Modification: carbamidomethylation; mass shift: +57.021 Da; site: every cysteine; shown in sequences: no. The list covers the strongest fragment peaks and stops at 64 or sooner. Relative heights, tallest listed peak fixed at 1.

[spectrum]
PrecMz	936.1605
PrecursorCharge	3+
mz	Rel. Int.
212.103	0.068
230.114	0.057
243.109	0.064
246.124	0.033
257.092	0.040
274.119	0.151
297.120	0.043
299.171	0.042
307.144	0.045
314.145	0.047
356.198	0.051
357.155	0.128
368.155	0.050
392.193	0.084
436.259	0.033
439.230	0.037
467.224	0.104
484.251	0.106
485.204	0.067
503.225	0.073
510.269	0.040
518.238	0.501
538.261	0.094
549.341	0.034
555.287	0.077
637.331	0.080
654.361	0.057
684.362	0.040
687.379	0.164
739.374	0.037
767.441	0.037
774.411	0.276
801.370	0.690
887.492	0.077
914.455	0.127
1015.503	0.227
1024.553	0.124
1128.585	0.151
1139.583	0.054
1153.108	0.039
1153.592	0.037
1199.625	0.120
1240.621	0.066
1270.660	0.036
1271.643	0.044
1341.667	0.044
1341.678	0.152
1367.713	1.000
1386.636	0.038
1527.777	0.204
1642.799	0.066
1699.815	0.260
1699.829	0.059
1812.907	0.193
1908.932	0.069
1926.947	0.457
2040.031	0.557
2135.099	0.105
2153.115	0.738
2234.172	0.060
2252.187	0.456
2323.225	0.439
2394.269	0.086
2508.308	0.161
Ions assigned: 687.379: y7; 774.411: y8 +S; 887.492: y9 +I; 1024.553: y10 +H; 1139.583: y11 +D; 1240.621: y12 +T; 1341.678: y13 +T; 1527.777: y15 +SV; 1642.799: y16 +D; 1699.829: y17 +G; 1812.907: y18 +L; 1926.947: y19 +N; 2040.031: y20 +L; 2153.115: y21 +L; 2252.187: y22 +V; 2323.225: y23 +A; 2394.269: y24 +A; 2508.308: y25 +N; 299.171: b3 +GIQ; 484.251: b5 +NA; 555.287: b6 +A; 654.361: b7 +V; 767.441: b8 +L; 1908.932: y19-H2O; 2135.099: y21-H2O; 2234.172: y22-H2O; 1153.108: y23-H2O++; 1153.592: y23-NH3++; 467.224: b5-NH3; 538.261: b6-NH3; 637.331: b7-NH3; 243.109: internal QN; 314.145: internal QNA
Sequences that fit:
#1 GIQNAAVLLNLGDSVTTDHISPAGSISR, 0.98
Formula: C119H200N36O42; Theoretical neutral mass: 2805.4621 Da; Precursor mass error: -0.9 ppm; Intensity explained: 55%; Cleavages seen: 18 of 27; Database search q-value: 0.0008

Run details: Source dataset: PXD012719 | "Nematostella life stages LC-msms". Source species: Nematostella vectensis. For digestion, trypsin was used. MS used: Q Exactive. Where isotope peaks gave a fragment's charge, it was converted to its singly charged m/z.